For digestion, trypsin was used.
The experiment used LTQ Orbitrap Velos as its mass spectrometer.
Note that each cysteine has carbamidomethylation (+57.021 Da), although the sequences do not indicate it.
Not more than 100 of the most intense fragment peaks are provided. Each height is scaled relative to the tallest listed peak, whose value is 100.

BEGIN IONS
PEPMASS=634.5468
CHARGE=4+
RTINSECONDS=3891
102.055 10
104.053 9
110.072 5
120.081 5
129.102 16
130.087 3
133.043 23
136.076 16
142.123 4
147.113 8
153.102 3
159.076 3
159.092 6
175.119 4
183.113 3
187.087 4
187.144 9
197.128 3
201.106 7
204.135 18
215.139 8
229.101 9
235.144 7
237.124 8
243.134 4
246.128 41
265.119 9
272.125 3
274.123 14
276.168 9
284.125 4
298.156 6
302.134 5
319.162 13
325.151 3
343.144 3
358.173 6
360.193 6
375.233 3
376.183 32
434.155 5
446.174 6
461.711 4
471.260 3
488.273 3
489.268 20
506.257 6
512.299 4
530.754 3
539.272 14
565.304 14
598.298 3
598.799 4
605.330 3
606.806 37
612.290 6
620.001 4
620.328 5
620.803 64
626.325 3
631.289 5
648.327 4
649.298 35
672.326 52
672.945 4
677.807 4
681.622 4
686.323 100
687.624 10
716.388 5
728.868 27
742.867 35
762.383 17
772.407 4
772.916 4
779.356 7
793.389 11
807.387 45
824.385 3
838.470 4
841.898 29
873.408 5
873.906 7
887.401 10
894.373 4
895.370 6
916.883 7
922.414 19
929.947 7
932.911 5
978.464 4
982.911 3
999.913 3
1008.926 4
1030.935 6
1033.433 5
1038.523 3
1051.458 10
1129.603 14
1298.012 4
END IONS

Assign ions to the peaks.
y1 +K	147.113
y2 +G	204.135
y3 +N[+0.9840]	319.162
y4 +G	376.183
y5 +L	489.268
y6 +C	649.298
y6^2	325.151
y7 +L	762.383
y8 +C	922.414
y8^2	461.711
y9 +E	1051.458
b9^2	539.272
b10^2 +Y	620.803
b11^2 +M	686.323
b12^2 +L	742.867
b13^2 +E	807.387
b14^2 +C	887.401
y1-H2O	129.102
y1-NH3	130.087
y3-NH3	302.134
y4-H2O	358.173
b9-NH3^2	530.754
b10-NH3^2	612.290
b11-NH3^2	677.807
internal TG	159.076
internal LE-CO	215.139
internal LE	243.134
internal CL-CO	246.128
internal CL	274.123
internal CLC	434.155
internal CLGN[+0.9840]	446.174
imm(E)	102.055
imm(M)	104.053
imm(H)	110.072
imm(C(cam))	133.043
imm(Y)	136.076
imm(W)	159.092

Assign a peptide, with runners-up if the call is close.
- WRRPHETGGYMLECLCLGN[+0.9840]GK: 99%

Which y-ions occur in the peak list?
y1, y2, y3, y4, y5, y6, y7, y8 and y9.

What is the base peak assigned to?
You are looking at b11^2 at m/z 686.323, which corresponds to the first 11 residues (WRRPHETGGYM), charge 2+.